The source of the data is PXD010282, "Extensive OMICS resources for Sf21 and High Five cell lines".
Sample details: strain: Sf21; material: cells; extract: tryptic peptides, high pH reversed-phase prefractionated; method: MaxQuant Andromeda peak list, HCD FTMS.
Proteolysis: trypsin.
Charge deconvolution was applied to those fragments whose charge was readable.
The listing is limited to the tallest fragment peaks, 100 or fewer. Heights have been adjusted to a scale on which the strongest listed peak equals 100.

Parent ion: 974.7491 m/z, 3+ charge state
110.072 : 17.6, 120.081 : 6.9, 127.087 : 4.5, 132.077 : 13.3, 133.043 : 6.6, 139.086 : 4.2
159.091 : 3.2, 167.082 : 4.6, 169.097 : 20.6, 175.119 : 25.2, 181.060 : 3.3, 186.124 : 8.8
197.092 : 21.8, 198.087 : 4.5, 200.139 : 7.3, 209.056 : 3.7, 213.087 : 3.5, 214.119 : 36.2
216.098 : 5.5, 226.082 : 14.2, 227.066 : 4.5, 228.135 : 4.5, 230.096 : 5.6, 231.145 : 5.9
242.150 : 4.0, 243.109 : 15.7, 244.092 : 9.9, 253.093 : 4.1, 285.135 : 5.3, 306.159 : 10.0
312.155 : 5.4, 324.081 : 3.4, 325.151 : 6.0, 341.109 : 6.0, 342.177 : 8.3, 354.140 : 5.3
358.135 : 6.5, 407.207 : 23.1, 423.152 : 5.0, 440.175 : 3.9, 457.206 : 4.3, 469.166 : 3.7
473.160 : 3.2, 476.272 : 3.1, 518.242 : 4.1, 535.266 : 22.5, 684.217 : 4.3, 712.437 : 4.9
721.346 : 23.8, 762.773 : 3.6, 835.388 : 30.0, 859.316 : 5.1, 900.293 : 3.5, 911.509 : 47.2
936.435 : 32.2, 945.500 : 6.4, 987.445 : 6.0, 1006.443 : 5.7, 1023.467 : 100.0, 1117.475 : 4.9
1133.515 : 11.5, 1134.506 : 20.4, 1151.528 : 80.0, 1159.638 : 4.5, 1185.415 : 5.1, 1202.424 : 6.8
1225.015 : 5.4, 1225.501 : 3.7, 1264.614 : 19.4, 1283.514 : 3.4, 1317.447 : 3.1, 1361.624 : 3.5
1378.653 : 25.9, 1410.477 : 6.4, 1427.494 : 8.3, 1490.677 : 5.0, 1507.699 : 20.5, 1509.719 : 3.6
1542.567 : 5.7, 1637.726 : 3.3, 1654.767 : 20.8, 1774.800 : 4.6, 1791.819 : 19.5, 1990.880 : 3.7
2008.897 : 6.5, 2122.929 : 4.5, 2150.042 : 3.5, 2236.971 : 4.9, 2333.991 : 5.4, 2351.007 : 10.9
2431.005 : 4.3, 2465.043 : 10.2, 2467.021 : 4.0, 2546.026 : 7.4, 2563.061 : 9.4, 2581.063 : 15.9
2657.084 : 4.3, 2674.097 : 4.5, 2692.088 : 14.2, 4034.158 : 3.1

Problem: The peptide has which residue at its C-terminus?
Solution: Arginine, i.e. R.

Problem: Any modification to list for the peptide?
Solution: No, none to report.

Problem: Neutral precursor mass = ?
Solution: 2921.225 Da [(m/z − 1.00728) × 3].

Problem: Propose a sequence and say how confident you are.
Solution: VNQDDNNDTDHFENIQSTNWQTMR
Confidence: 99%
Alternative assignments: none

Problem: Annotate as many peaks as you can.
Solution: Imm-H = 110.07, Imm-F = 120.08, Imm-W = 159.09, y1 = 175.12, a2 = 186.12, b2-NH3 = 197.09, QS-H2O internal = 198.09, NI-CO internal = 200.14, b2 = 214.12, QS internal = 216.10, NI internal = 228.14, IQ internal = 242.15, NQ internal = 243.11, QD internal = 244.09, DH internal = 253.09, HF internal = 285.14, y2 = 306.16, b3-NH3 = 325.15, b3 = 342.18, TDH internal = 354.14, NQD internal = 358.14, y3 = 407.21, b4-NH3 = 440.18, b4 = 457.21, DTDH internal = 469.17, NQDD internal = 473.16, y4-NH3 = 518.24, y4 = 535.27, y5 = 721.35, y6 = 835.39, y7 = 936.44, y8-NH3 = 1006.44, y8 = 1023.47, y9-H2O = 1133.52, y9-NH3 = 1134.51, y9 = 1151.53, y20-NH3^2 = 1225.02, y10 = 1264.61, y11-NH3 = 1361.62, y11 = 1378.65, y12-NH3 = 1490.68, y12 = 1507.70, y13-NH3 = 1637.73, y13 = 1654.77, y14-NH3 = 1774.80, y14 = 1791.82, y16-NH3 = 1990.88, y17 = 2122.93, y18 = 2236.97, y19-NH3 = 2333.99, y19 = 2351.01, y21-H2O = 2563.06, y21 = 2581.06, y22-NH3 = 2692.09